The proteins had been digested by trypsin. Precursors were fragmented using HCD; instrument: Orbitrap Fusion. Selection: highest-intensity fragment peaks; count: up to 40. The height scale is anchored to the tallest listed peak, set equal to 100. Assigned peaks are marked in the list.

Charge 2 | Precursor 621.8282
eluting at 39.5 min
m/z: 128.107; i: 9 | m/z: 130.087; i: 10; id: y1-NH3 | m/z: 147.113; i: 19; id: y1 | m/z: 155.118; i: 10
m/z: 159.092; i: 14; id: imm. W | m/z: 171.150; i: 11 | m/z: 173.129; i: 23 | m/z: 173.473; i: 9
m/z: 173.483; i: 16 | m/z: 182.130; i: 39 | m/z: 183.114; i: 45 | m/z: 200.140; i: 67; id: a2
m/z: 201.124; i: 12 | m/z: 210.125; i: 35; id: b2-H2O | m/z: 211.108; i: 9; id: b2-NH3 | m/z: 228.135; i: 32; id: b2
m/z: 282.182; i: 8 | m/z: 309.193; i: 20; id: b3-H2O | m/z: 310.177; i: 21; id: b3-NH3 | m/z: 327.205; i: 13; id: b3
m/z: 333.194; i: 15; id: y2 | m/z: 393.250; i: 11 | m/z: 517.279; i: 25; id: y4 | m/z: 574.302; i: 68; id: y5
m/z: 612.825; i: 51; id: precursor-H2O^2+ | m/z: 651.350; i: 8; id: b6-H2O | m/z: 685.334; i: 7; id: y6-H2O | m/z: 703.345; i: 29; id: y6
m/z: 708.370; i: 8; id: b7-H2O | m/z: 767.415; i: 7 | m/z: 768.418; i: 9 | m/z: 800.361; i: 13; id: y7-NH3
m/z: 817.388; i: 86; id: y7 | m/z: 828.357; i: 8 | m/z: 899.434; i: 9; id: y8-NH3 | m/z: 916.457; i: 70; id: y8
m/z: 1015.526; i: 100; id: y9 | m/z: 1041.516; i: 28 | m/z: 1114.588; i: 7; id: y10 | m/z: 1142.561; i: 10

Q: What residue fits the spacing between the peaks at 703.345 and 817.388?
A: The two peaks differ by 114.043; this matches asparagine (N), residue mass 114.043.

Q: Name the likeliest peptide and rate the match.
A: QVVVNEGPSWK
Confidence: very strong, 99%